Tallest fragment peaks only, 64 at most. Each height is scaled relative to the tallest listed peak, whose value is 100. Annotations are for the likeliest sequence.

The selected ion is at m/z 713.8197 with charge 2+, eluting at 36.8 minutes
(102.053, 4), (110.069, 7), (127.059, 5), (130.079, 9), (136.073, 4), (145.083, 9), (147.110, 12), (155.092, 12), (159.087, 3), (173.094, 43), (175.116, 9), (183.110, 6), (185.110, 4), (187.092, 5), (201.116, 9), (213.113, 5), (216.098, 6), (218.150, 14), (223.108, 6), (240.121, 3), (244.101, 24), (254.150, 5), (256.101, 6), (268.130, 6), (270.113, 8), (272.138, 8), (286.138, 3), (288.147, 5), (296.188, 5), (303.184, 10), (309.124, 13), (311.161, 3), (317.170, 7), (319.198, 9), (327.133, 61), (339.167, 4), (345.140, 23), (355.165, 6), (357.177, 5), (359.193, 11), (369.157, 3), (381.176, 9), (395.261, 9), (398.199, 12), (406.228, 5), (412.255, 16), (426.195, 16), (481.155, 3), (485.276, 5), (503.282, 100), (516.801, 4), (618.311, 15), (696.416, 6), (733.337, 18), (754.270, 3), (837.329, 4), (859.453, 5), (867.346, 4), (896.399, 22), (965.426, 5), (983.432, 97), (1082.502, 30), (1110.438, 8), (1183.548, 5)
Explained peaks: 218.15 -> y2 +AK, 319.20 -> y3 +T, 406.23 -> y4 +S, 503.28 -> y5 +P, 618.31 -> y6 +D, 733.34 -> y7 +D, 896.40 -> y8 +Y, 983.43 -> y9 +S, 1082.50 -> y10 +V, 1183.55 -> y11 +T, 345.14 -> b4, 485.28 -> y5-H2O, 965.43 -> y9-H2O, 327.13 -> b4-H2O, 426.20 -> b5-H2O, 216.10 -> a3, 268.13 -> int PST-H2O, 286.14 -> int PST, 357.18 -> int PSTA, 359.19 -> int ATVS, 481.16 -> int SYDD, 136.07 -> immonium Y
Sequence: GDATVSYDDPSTAK (prob. 99%)
Modified residues: none
Elemental formula: C59H91N15O26
Monoisotopic mass: 1425.6260 Da
Matched intensity: 58%
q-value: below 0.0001
Measured neutral mass: 1425.625 Da

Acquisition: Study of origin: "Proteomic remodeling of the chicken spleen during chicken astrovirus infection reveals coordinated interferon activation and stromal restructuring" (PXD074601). The biological material was derived from Gallus gallus. Sample conditions: strain: specific-pathogen-free White Leghorn; material: spleen; time: 4 days post-infection. Proteolytic enzyme: trypsin. For these measurements the instrument was Q Exactive.